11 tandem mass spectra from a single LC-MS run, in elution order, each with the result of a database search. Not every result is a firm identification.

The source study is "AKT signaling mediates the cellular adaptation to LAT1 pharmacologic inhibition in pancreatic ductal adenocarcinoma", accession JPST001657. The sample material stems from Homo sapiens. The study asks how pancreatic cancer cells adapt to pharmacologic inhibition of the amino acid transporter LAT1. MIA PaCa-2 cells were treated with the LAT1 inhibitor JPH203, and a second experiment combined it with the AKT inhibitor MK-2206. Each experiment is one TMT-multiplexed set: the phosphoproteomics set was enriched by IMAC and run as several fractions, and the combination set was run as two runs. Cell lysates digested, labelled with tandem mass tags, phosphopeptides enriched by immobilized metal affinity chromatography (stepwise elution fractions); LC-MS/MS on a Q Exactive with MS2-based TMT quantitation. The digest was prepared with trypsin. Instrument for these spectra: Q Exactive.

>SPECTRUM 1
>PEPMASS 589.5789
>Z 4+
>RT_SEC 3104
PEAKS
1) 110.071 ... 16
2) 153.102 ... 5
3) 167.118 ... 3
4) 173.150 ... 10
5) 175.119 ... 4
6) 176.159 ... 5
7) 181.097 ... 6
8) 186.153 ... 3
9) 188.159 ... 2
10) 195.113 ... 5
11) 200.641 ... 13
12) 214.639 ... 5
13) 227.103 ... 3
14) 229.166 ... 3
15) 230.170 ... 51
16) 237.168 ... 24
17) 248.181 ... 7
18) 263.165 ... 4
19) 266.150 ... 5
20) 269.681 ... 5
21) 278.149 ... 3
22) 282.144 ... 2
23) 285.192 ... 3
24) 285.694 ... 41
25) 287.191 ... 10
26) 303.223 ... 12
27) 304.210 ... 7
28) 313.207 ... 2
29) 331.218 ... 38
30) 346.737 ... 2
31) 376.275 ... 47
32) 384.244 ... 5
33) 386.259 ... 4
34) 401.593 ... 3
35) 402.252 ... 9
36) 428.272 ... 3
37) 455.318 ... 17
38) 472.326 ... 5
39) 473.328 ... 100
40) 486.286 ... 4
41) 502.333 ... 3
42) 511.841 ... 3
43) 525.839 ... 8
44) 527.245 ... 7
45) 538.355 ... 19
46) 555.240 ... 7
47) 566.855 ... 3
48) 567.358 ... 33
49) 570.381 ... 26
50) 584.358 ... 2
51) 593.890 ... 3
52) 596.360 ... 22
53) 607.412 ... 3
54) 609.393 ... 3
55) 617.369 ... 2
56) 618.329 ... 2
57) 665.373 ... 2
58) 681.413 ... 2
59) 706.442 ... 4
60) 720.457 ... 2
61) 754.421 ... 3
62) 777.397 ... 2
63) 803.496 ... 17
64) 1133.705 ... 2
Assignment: [TMT6plex]-TPPAPK[TMT6plex]T[Phospho]PPSSGEPPK[TMT6plex]
Reliability: 95%
Other contenders: none close
What each peak is:
y1 376.275
y2 473.328
y2++ 237.168
y3 570.381
y3++ 285.694
b1 331.218
b2 428.272
b4 596.360
b6++ 525.839
y2-H2O 455.318
y4-H2O 681.413
b7-H3PO4 1133.705
b7-H3PO4++ 567.358
a1 303.223
PP-CO internal 167.118
PP internal 195.113
EP internal 227.103
PPA internal 266.150
PPS internal 282.144
PPSSGE internal 555.240
PPAPK[TMT6plex] internal 720.457
cleaved tag 230.170

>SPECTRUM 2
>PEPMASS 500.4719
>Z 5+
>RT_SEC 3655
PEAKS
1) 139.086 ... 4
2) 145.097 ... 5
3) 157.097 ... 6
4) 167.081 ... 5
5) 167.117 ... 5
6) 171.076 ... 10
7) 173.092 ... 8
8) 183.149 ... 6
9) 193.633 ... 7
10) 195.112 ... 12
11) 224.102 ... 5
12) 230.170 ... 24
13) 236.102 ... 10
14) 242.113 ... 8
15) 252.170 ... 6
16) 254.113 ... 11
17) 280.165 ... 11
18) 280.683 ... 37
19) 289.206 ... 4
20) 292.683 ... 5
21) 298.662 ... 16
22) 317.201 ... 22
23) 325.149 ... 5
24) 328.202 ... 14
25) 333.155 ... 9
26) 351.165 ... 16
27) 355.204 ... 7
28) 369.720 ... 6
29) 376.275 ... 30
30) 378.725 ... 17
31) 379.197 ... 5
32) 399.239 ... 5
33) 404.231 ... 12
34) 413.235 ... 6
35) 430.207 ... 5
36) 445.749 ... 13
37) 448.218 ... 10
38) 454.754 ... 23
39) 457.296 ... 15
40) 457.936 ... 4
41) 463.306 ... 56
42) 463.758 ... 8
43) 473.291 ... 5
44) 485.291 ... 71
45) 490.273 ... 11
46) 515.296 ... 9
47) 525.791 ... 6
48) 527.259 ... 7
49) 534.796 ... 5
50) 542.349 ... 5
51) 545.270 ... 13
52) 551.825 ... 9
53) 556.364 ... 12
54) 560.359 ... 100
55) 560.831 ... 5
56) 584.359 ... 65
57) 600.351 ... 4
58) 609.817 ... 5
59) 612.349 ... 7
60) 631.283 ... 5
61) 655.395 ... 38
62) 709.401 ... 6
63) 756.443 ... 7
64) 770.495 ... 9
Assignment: [TMT6plex]-SPAVATS[Phospho]TAAPPPPSSPLPSK[TMT6plex]
Reliability: 70%
Other contenders: [TMT6plex]-SPAVATST[Phospho]AAPPPPSSPLPSK[TMT6plex] (prob. 10%); [TMT6plex]-SPAVATSTAAPPPPSS[Phospho]PLPSK[TMT6plex] (prob. 10%); another sequence or form (prob. 10%)
These differ only in where the modification sits.
What each peak is (best match):
y1 376.275
y2 463.306
y3 560.359
y3++ 280.683
y5 770.495
b1 317.201
b3 485.291
b4 584.359
b5 655.395
b6 756.443
y3-H2O 542.349
y9-H2O++ 560.831
a1 289.206
a3 457.296
a4 556.364
AT-CO internal 145.097
PP-CO internal 167.117
AT internal 173.092
PP internal 195.112
PPPS internal 379.197
cleaved tag 230.170

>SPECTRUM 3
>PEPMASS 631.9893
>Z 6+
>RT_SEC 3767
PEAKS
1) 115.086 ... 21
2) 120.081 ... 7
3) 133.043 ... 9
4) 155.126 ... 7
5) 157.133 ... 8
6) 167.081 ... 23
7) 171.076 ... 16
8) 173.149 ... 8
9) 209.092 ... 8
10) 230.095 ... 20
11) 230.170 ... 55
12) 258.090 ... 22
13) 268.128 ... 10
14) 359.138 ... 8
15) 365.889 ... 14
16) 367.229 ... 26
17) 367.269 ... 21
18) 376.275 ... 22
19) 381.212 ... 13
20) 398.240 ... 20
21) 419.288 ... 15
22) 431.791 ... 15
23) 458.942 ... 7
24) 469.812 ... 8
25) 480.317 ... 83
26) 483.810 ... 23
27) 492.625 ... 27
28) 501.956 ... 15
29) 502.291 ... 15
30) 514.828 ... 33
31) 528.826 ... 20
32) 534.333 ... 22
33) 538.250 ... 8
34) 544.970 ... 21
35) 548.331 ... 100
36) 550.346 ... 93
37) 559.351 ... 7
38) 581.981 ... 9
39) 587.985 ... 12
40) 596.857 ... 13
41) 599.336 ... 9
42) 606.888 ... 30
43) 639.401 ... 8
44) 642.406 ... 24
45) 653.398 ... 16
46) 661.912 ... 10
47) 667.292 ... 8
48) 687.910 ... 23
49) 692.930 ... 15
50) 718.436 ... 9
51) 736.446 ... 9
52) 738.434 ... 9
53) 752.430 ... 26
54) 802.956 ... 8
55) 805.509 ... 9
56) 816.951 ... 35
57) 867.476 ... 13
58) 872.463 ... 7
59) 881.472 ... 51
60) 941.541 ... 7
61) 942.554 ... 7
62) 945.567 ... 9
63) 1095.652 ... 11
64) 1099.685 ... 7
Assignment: [TMT6plex]-HIK[TMT6plex]EEPLS[Phospho]EEEPC[Carbamidomethyl]TSTAIAS[Phospho]PEK[TMT6plex]K[TMT6plex]
Reliability: 99%
Other contenders: none close
What each peak is:
y1 376.275
y2++ 367.269
y3++ 431.791
y6++ 599.336
b1 367.229
b2 480.317
b3++ 419.288
b4++ 483.810
b5 1095.652
b5++ 548.331
b5+++ 365.889
b6++ 596.857
b6+++ 398.240
b7++ 653.398
y5-H3PO4++ 514.828
y6-H3PO4 1099.685
y6-H3PO4++ 550.346
y7-H3PO4++ 606.888
y8-H3PO4++ 642.406
y9-H3PO4++ 692.930
y10-H3PO4++ 736.446
b8-H3PO4++ 687.910
b9-H3PO4++ 752.430
b10-H3PO4++ 816.951
b11-H3PO4++ 881.472
PC[Carbamidomethyl]-CO internal 230.095
PC[Carbamidomethyl] internal 258.090
PC[Carbamidomethyl]T internal 359.138
imm C(cam) 133.043
cleaved tag 230.170

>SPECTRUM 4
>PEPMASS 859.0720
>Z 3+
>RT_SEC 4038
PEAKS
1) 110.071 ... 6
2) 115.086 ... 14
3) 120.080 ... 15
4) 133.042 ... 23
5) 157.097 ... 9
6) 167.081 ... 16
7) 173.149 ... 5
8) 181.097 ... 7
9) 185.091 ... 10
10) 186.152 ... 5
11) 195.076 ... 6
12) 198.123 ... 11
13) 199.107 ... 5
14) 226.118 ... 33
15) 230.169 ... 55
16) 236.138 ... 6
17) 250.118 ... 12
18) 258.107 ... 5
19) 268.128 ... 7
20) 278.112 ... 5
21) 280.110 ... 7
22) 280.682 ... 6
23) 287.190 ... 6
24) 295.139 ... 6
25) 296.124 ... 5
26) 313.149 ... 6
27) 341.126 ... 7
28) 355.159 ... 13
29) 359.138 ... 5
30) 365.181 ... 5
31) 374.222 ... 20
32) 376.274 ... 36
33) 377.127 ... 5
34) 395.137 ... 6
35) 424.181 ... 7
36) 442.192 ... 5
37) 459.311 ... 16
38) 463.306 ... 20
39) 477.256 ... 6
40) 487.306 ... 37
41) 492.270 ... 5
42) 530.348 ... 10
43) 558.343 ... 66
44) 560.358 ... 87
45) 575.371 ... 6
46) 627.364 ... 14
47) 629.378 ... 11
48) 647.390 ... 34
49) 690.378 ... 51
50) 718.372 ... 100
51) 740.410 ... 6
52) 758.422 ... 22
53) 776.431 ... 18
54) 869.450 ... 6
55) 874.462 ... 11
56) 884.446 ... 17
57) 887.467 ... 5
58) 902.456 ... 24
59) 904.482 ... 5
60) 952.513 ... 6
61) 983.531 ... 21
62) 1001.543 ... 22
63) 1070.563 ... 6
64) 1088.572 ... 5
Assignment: [TMT6plex]-GSLAC[Carbamidomethyl]PSPTC[Carbamidomethyl]FS[Phospho]PQESPSK[TMT6plex]
Reliability: 45%
Other contenders: [TMT6plex]-GSLAC[Carbamidomethyl]PSPT[Phospho]C[Carbamidomethyl]FSPQESPSK[TMT6plex] (prob. 40%); [TMT6plex]-GSLAC[Carbamidomethyl]PS[Phospho]PTC[Carbamidomethyl]FSPQESPSK[TMT6plex] (prob. 15%)
These differ only in where the modification sits.
What each peak is (best match):
y1 376.274
y2 463.306
y3 560.358
y3++ 280.682
y4 647.390
y5 776.431
y6 904.482
y7 1001.543
b1 287.190
b2 374.222
b3 487.306
b4 558.343
b5 718.372
b7 902.456
y4-H2O 629.378
y5-H2O 758.422
y6-NH3 887.467
y7-H2O 983.531
y7-H2O++ 492.270
y8-H3PO4 1070.563
b7-H2O 884.446
a3 459.311
a4 530.348
a5 690.378
a7 874.462
PS-CO internal 157.097
PS-H2O internal 167.081
PT-H2O internal 181.097
PS internal 185.091
PQ-CO internal 198.123
PT internal 199.107
PQ internal 226.118
QE internal 258.107
PTC[Carbamidomethyl]-H2O internal 341.126
PQE internal 355.159
PTC[Carbamidomethyl] internal 359.138
PQES internal 442.192
imm F 120.080
imm C(cam) 133.042
cleaved tag 230.169

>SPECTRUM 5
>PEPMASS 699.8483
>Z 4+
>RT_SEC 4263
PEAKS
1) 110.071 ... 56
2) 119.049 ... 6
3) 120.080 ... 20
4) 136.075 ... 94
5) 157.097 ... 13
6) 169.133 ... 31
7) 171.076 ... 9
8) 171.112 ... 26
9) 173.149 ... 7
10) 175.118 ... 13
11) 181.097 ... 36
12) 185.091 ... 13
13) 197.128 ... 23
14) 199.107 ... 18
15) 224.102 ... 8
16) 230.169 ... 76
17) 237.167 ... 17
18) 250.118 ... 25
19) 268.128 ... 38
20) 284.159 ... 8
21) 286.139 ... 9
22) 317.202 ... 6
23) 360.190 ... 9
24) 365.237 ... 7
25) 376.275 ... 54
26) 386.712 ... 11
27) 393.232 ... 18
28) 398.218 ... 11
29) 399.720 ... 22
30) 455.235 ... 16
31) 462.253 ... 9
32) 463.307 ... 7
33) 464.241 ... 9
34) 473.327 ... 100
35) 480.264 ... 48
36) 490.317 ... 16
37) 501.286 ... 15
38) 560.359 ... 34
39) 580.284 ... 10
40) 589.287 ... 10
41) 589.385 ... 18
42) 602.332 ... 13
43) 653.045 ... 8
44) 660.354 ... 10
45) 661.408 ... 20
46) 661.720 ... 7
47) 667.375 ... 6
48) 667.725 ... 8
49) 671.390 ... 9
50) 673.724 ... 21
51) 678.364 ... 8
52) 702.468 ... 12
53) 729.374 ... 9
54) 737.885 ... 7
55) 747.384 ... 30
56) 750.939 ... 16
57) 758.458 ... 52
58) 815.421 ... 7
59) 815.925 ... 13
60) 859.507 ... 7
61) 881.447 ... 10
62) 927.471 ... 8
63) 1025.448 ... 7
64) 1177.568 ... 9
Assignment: [TMT6plex]-YSPTS[Phospho]PTYSPTSPVYTPTSPK[TMT6plex]
Reliability: 90%
Other contenders: none close
What each peak is:
y1 376.275
y2 473.327
y2++ 237.167
y3 560.359
y4 661.408
y5 758.458
y6 859.507
b1 393.232
b2 480.264
b4 678.364
b2-H2O 462.253
b4-H2O 660.354
b5-H3PO4 747.384
b7-H2O 1025.448
a1 365.237
SP-CO internal 157.097
PV-CO internal 169.133
PT-CO internal 171.112
PT-H2O internal 181.097
SP internal 185.091
PV internal 197.128
PT internal 199.107
SPT-H2O internal 268.128
SPV internal 284.159
SPT internal 286.139
PVY internal 360.190
imm Y 136.075
cleaved tag 230.169

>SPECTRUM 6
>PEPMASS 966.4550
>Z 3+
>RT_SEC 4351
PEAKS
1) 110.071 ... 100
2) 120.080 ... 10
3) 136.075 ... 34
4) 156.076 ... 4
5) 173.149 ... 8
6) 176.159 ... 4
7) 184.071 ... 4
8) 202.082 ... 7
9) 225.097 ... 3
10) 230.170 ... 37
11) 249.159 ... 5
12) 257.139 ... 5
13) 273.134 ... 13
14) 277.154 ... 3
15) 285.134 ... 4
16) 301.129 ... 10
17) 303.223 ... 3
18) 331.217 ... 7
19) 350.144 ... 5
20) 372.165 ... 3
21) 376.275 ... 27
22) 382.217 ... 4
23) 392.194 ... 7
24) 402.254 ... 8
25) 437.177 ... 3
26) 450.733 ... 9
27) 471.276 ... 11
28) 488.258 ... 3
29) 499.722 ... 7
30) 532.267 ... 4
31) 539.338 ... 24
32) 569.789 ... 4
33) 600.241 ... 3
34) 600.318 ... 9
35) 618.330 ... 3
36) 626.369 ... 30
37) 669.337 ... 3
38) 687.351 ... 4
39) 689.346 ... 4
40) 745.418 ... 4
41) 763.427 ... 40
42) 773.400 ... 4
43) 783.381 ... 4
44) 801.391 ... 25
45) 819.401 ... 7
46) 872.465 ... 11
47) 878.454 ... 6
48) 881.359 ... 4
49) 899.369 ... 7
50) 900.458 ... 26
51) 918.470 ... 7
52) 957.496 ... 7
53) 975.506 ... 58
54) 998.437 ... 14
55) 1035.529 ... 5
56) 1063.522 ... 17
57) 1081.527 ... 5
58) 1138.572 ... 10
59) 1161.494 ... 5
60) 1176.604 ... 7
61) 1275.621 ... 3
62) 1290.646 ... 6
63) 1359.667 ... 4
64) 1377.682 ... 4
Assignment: [TMT6plex]-TAS[Phospho]ESNVYLNSFHYPDHSYK[TMT6plex]
Reliability: 55%
Other contenders: [TMT6plex]-TASES[Phospho]NVYLNSFHYPDHSYK[TMT6plex] (prob. 40%)
These differ only in where the modification sits.
What each peak is (best match):
y1 376.275
y2 539.338
y3 626.369
y4 763.427
y4++ 382.217
y5 878.454
y6 975.506
y6++ 488.258
y7 1138.572
y7++ 569.789
y8 1275.621
b1 331.217
b2 402.254
b6 899.369
b7 998.437
b8 1161.494
y4-H2O 745.418
y6-H2O 957.496
b3-H3PO4 471.276
b4-H3PO4 600.318
b5-H3PO4 687.351
b6-H3PO4 801.391
b6-H2O 881.359
b7-H3PO4 900.458
b8-H3PO4 1063.522
b9-H3PO4 1176.604
b10-H3PO4 1290.646
b11-H3PO4 1377.682
a1 303.223
SN-H2O internal 184.071
SN internal 202.082
HS internal 225.097
YL-CO internal 249.159
FH-CO internal 257.139
HY-CO internal 273.134
YL internal 277.154
FH internal 285.134
HY internal 301.129
PDH internal 350.144
SFH internal 372.165
PDHS internal 437.177
PDHSY internal 600.241
imm H 110.071
imm F 120.080
imm Y 136.075
cleaved tag 230.170

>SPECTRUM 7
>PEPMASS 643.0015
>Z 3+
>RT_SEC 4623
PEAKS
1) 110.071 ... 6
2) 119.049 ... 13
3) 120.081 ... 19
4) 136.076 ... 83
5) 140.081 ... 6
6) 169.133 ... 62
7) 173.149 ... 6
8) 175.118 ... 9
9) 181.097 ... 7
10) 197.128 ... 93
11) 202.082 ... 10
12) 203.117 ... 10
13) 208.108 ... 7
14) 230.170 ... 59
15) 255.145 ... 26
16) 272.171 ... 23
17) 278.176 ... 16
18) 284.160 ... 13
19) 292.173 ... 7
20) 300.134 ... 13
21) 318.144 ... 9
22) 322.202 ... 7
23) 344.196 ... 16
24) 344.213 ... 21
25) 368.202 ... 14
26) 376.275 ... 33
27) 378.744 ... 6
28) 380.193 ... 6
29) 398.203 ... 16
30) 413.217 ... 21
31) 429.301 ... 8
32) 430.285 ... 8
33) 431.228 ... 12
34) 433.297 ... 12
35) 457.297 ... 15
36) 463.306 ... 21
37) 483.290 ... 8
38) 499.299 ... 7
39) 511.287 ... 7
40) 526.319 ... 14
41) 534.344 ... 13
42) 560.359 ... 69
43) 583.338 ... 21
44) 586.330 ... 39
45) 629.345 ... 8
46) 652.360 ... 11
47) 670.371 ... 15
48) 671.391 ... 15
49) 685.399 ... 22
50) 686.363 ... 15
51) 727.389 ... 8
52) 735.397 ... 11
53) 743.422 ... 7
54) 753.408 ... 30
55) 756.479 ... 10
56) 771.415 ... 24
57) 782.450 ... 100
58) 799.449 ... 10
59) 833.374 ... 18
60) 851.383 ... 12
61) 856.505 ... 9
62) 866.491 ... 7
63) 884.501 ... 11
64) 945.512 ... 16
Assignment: [TMT6plex]-NLS[Phospho]GSTLYPVSNIPR
Reliability: 98%
Other contenders: none close
What each peak is:
y1 175.118
y2 272.171
y4 499.299
y5 586.330
y6 685.399
y7 782.450
y8 945.512
b1 344.213
b2 457.297
y2-NH3 255.145
b3-H3PO4 526.319
b4-H3PO4 583.338
b5-H3PO4 670.371
b6-H3PO4 771.415
b6-H2O 851.383
b7-H3PO4 884.501
a2 429.301
PVS internal 284.160
PVSN internal 398.203
PVSNI internal 511.287
imm Y 136.076
cleaved tag 230.170

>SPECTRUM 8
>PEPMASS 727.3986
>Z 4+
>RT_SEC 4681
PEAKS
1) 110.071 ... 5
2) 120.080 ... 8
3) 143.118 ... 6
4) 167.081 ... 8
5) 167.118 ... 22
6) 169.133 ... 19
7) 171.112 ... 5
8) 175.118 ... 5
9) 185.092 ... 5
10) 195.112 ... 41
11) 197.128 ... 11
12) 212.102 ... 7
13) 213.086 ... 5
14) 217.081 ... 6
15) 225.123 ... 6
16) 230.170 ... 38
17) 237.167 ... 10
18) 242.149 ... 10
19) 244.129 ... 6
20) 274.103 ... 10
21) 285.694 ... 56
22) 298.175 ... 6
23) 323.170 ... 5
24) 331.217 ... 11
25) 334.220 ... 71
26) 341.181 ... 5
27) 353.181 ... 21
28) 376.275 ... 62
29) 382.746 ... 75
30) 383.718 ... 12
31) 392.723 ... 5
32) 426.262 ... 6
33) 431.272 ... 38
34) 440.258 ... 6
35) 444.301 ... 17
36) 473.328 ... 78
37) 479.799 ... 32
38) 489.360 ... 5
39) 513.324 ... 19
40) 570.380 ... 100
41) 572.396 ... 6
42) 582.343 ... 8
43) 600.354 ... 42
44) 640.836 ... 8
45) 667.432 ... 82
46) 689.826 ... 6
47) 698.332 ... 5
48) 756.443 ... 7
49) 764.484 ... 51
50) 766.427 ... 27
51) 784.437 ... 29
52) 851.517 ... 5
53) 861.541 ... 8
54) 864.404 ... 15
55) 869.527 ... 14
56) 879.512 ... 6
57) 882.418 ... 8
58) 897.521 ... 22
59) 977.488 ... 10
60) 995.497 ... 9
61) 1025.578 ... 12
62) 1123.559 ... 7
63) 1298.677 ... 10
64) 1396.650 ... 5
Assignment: [TMT6plex]-TLS[Phospho]SPSLQTDGIAATPVPPPPPPK[TMT6plex]
Reliability: 65%
Other contenders: [TMT6plex]-TLSS[Phospho]PSLQTDGIAATPVPPPPPPK[TMT6plex] (prob. 35%)
These differ only in where the modification sits.
What each peak is (best match):
y1 376.275
y2 473.328
y2++ 237.167
y3 570.380
y3++ 285.694
y4 667.432
y4++ 334.220
y5 764.484
y5++ 382.746
y6 861.541
y6++ 431.272
y7++ 479.799
b1 331.217
b2 444.301
b4 698.332
b6 882.418
b7 995.497
b8 1123.559
b11 1396.650
b3-H3PO4 513.324
b4-H3PO4 600.354
b6-H3PO4 784.437
b6-H2O 864.404
b7-H3PO4 897.521
b7-H2O 977.488
b8-H3PO4 1025.578
b11-H3PO4 1298.677
GI-CO internal 143.118
SP-H2O internal 167.081
PP-CO internal 167.118
PV-CO internal 169.133
GI internal 171.112
SP internal 185.092
PP internal 195.112
PV internal 197.128
TD internal 217.081
LQ internal 242.149
AAT internal 244.129
TDG internal 274.103
PSL internal 298.175
AATP internal 341.181
cleaved tag 230.170

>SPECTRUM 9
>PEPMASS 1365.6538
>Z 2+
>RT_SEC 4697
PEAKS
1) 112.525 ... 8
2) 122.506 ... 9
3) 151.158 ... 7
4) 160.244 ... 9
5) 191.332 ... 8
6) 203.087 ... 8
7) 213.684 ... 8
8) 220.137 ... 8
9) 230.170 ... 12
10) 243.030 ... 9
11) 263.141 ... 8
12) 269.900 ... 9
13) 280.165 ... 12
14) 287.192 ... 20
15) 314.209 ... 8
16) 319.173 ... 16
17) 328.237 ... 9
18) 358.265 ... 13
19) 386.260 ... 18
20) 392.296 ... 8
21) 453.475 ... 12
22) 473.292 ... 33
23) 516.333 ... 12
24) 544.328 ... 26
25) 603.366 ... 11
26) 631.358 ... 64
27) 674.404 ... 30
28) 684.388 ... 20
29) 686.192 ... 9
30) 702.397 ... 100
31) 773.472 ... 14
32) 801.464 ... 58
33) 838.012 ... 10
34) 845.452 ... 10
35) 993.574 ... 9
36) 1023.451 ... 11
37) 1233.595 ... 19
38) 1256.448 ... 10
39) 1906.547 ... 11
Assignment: [TMT6plex]-GVSASAVPFTPSS[Phospho]PLLSC[Carbamidomethyl]SQEGSR
Reliability: 45%
Other contenders: [TMT6plex]-GVSASAVPFT[Phospho]PSSPLLSC[Carbamidomethyl]SQEGSR (prob. 35%); [TMT6plex]-GVSASAVPFTPS[Phospho]SPLLSC[Carbamidomethyl]SQEGSR (prob. 10%)
These differ only in where the modification sits.
What each peak is (best match):
y3 319.173
y9 1023.451
y11 1233.595
b1 287.192
b2 386.260
b3 473.292
b4 544.328
b5 631.358
b6 702.397
b7 801.464
b6-H2O 684.388
a2 358.265
a4 516.333
a5 603.366
a6 674.404
a7 773.472
LLS internal 314.209
cleaved tag 230.170

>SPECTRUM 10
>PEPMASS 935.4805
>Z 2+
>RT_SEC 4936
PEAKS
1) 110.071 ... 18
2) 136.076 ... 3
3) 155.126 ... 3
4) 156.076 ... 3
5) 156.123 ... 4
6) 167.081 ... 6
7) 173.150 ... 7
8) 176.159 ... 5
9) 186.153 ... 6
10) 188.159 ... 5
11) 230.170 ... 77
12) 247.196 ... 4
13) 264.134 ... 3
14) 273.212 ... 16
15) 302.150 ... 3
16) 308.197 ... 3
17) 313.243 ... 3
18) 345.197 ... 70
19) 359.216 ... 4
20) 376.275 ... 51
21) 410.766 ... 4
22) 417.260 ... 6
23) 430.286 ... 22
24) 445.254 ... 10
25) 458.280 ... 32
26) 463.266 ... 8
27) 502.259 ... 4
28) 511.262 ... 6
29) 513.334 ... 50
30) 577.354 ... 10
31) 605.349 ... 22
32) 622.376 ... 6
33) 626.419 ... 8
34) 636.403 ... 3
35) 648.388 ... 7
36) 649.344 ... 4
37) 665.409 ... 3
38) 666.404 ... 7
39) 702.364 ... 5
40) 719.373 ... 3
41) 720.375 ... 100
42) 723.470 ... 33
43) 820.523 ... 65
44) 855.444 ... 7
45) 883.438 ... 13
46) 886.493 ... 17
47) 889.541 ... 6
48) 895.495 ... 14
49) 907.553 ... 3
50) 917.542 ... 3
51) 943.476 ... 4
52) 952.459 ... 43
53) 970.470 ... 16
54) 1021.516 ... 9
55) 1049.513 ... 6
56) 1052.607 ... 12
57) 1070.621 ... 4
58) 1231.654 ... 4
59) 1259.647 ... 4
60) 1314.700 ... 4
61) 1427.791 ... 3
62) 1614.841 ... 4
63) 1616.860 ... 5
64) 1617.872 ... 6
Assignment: [TMT6plex]-DLFDYS[Phospho]PPLHK[TMT6plex]
Reliability: 99%
Other contenders: none close
What each peak is:
y1 376.275
y2 513.334
y3 626.419
y4 723.470
y5 820.523
y5++ 410.766
b1 345.197
b2 458.280
b3 605.349
b4 720.375
b5 883.438
y6-H3PO4 889.541
y7-H3PO4 1052.607
y9-H3PO4 1314.700
y10-H3PO4 1427.791
b4-H2O 702.364
b6-H3PO4 952.459
b7-H3PO4 1049.513
b9-H3PO4 1259.647
a2 430.286
a3 577.354
a5 855.444
precursor-H3PO4++ 886.493
PPL internal 308.197
PPLH internal 445.254
imm H 110.071
imm Y 136.076
cleaved tag 230.170

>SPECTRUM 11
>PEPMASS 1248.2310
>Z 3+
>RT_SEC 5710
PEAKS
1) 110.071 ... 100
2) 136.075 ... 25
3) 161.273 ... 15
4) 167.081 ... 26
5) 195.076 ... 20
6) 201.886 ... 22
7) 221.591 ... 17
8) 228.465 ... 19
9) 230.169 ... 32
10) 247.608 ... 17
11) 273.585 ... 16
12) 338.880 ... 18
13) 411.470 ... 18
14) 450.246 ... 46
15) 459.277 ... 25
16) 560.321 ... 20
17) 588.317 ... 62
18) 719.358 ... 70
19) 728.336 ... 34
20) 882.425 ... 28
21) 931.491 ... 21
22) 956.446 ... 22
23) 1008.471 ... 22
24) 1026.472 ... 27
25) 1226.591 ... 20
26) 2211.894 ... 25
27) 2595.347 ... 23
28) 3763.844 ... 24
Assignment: [TMT6plex]-SAAEMYGSVTEHPS[Phospho]PSPLLSSSFDLDYDFQR
Reliability: 30%
Other contenders: [TMT6plex]-SAAEMYGSVTEHPSPS[Phospho]PLLSSSFDLDYDFQR (prob. 20%); [TMT6plex]-SAAEMYGSVTEHPSPSPLLS[Phospho]SSFDLDYDFQR (prob. 10%); [TMT6plex]-SAAEMYGSVTEHPSPSPLLSS[Phospho]SFDLDYDFQR (prob. 10%); another sequence or form (prob. 30%)
These differ only in where the modification sits.
What each peak is (best match):
y3 450.246
y5 728.336
y7 956.446
b3 459.277
b4 588.317
b5 719.358
b6 882.425
b8 1026.472
b10 1226.591
b8-H2O 1008.471
a4 560.321
imm H 110.071
imm Y 136.075
cleaved tag 230.169